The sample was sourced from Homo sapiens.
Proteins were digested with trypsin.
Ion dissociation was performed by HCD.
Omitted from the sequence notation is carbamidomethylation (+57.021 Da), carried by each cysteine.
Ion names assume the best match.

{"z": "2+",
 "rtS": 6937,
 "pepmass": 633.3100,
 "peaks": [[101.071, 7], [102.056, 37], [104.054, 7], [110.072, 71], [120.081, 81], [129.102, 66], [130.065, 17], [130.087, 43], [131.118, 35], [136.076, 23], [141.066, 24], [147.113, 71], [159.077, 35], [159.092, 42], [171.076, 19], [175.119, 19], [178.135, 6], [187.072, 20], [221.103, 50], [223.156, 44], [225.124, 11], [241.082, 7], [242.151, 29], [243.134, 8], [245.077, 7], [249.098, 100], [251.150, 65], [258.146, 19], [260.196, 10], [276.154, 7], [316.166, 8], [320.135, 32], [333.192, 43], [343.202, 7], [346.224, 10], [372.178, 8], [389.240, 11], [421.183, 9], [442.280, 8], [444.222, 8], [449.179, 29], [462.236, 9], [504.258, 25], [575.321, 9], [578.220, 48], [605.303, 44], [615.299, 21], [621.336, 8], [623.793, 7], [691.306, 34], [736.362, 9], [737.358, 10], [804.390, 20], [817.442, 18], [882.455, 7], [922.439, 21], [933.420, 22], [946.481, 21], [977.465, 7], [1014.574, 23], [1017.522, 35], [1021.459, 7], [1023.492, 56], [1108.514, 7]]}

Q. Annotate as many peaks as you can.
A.
- 147.11: y1 +K
- 333.19: y2 +W
- 462.24: y3 +E
- 575.32: y4 +L
- 817.44: y6 +EL
- 946.48: y7 +E
- 1017.52: y8 +A
- 249.10: b2 +[-17.0265]-QH
- 320.14: b3 +A
- 449.18: b4 +E
- 578.22: b5 +E
- 691.31: b6 +L
- 804.39: b7 +L
- 933.42: b8 +E
- 129.10: y1-H2O
- 130.09: y1-NH3
- 316.17: y2-NH3
- 444.22: y3-H2O
- 221.10: a2
- 421.18: a4
- 225.12: int. EL-H2O
- 243.13: int. EL
- 372.18: int. EEL
- 101.07: imm Q
- 102.06: imm E
- 110.07: imm H
- 159.09: imm W

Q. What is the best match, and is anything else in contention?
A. [-17.0265]-QHAEELLEWK
Conf.: very strong